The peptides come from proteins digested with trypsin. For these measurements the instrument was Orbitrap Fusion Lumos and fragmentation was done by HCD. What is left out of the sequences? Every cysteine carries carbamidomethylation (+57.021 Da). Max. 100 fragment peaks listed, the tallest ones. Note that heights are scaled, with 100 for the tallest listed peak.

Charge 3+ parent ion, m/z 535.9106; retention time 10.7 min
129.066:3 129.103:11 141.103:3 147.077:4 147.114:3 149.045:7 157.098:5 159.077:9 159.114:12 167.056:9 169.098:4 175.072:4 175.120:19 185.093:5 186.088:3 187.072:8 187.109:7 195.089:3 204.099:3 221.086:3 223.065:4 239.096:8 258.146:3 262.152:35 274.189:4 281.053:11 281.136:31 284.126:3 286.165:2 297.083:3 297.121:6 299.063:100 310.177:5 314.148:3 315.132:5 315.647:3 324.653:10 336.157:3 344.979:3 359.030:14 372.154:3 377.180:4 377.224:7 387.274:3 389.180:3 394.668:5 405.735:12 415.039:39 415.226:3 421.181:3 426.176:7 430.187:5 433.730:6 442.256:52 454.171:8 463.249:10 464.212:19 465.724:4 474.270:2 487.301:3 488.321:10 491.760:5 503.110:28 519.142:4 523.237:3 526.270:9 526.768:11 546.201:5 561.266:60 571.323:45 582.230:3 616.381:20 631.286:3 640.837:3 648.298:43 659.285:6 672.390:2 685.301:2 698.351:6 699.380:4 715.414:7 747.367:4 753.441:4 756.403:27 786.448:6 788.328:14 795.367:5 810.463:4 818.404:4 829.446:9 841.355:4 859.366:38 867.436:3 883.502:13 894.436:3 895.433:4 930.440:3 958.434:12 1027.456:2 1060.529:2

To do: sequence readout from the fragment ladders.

Precursor (3+) at m/z 535.9106: neutral mass 1604.710 Da.

Reading from the C-terminal end, the y series starts at water plus a proton (19.018):
y1 175.120: +156.102 = R
y2 262.152: +87.032 = S
y3 377.180: +115.028 = D
y4 464.212: +87.032 = S
y5 561.266: +97.054 = P
y6 648.298: +87.032 = S
y7 747.367: +99.069 = V
y8 818.404: +71.037 = A
y10 1060.529: +242.125 = a gap (could be E + L/I, or K + N, in either order)
Beyond the last y ion, up to the whole peptide (MH+): 545.19 = a gap, left open

b ions in order from the N-terminus, measured from a proton (1.007):
b2 175.072: +174.065 = tentatively S + S
b ion 546.201: +371.129 = a gap, left open
b ion 659.285: +113.084 = L/I
b ion 788.328: +129.043 = E
b ion 859.366: +71.038 = A
b ion 958.434: +99.068 = V

Sequence with mass gaps: [174.065 Da][371.129 Da]LEAVSPSDSR. I and L are not distinguished.

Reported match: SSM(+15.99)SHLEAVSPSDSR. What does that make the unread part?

The gap of 174.065 is SS, calculated 174.064.
The gap of 371.129 is M(+15.99)SH, calculated 371.126.
Its calculated mass is 1604.710 Da, and the precursor gives 1604.710.

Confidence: probable, 90%
Runners-up: SSMSH(+15.99)LEAVSPSDSR - outside chance, 5%
Explained peaks, taking the likeliest candidate: 561.266 y5+, 648.298 y6+, 859.366 b8+, 262.152 y2+, 281.136 y5++, 464.212 y4+, 175.120 y1+, 788.328 b7+, 958.434 b9+, 324.653 y6++, 659.285 b6+, 795.367 b8-CH4SO+, 430.187 b8++, 394.668 b7++, 546.201 b5+, 747.367 y7+, 377.180 y3+, 818.404 y8+, 841.355 b8-H2O+, 895.433 b9-CH4SO+ iso1, 175.072 b2+, 147.077 a2+, 894.436 b9-CH4SO+, 315.647 y6-H2O++, 631.286 a6+, 421.181 b8-H2O++, 258.146 int AVS, 523.237 b10++, 930.440 a9+, 1060.529 y10+, 1027.456 b10-H2O+